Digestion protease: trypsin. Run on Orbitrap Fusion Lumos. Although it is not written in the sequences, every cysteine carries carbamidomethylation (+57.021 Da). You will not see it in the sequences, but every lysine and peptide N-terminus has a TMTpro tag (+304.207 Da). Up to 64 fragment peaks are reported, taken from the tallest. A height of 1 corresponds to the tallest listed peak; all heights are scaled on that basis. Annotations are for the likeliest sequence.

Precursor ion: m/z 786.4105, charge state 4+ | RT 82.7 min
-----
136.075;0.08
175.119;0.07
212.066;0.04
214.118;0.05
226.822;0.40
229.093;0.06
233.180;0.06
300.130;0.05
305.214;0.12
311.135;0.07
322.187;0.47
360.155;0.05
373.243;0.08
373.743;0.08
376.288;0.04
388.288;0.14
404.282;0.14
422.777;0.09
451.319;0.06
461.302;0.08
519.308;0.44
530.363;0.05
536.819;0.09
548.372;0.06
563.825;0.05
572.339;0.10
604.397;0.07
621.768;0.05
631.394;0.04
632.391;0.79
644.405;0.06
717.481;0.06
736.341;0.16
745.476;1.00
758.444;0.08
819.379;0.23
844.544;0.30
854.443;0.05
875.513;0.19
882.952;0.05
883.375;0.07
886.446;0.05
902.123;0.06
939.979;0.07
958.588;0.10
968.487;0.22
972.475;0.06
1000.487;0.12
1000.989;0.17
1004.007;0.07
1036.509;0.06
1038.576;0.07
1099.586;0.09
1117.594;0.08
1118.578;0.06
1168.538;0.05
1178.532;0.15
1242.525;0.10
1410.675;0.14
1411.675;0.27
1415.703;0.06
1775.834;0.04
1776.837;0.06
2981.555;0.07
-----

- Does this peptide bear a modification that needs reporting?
  Yes. Reportable: oxidation on M18.

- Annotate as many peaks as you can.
  175.119,y1
214.118,int. VN
229.093,int. NN
300.130,int. NNA
305.214,intact tag
322.187,y2
360.155,int. PFD
376.288,a1
404.282,b1
519.308,b2
530.363,int. PK
604.397,a3
621.768,y10++
632.391,b3
644.405,int. GGPK
717.481,a4
736.341,y6
745.476,b4
819.379,y7-CH4SO
844.544,b5
854.443,y12-CH4SO++
883.375,y7
886.446,y12++
958.588,b6
968.487,y16-CH4SO++
1000.487,y16++
1000.989,y16++ isotope
1178.532,y10-CH4SO
1242.525,y10

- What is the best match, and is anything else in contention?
  VDILVNNAGGGGPKPFDM[Oxidation]PMADFR [0.98]